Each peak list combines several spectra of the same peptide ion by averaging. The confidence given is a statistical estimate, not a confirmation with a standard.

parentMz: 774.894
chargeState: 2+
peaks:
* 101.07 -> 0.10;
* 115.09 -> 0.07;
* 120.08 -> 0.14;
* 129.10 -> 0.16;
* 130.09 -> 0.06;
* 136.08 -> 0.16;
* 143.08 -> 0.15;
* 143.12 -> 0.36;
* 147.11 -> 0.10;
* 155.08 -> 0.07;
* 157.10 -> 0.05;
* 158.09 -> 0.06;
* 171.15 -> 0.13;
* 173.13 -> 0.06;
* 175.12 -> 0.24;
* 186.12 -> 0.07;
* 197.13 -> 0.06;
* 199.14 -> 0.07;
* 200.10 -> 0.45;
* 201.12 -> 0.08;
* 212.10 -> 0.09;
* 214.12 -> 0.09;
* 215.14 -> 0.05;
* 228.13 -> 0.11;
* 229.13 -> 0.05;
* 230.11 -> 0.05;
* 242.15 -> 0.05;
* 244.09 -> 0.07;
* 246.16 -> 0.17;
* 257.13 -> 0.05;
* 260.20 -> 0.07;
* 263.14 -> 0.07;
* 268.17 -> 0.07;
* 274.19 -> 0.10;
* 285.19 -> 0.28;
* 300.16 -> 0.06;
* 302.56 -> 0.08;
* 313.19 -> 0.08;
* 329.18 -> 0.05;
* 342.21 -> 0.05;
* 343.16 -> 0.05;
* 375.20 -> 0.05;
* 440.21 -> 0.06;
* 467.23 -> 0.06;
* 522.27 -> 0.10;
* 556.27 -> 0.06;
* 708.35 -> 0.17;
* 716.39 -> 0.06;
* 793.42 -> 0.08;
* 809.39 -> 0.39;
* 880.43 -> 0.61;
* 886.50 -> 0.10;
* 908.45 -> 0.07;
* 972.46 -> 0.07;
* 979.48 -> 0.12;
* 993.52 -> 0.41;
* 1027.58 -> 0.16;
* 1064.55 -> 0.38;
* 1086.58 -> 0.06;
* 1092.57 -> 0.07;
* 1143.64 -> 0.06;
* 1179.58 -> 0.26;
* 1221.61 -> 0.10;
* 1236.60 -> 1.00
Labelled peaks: 175.12 = y1; 246.16 = y2; 375.20 = y3; 522.27 = y4; 708.35 = y5; 809.39 = y6; 880.43 = y7; 993.52 = y8; 1064.55 = y9; 1179.58 = y10; 1236.60 = y11; 143.08 = b2; 200.10 = b3; 313.19 = b4; 556.27 = b7; 158.09 = y1-NH3; 229.13 = y2-NH3; 467.23 = b6-H2O; 115.09 = a2; 285.19 = a4; 228.13 = int. GIG; 242.15 = int. AGI; 244.09 = int. GDA; 300.16 = int. DAL; 343.16 = int. GIGD; 120.08 = imm(F)
Sequence: AAGIGDALATWFEAR, near certain, 99%
Theoretical neutral mass: 1547.7732 Da
Matched intensity: 62%
Bonds covered: 13 of 14
Protein: Glycerol dehydrogenase (gldA, P0A9S5)
Location: 166-180

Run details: The sample was obtained from Escherichia coli. Fragmentation mode: HCD.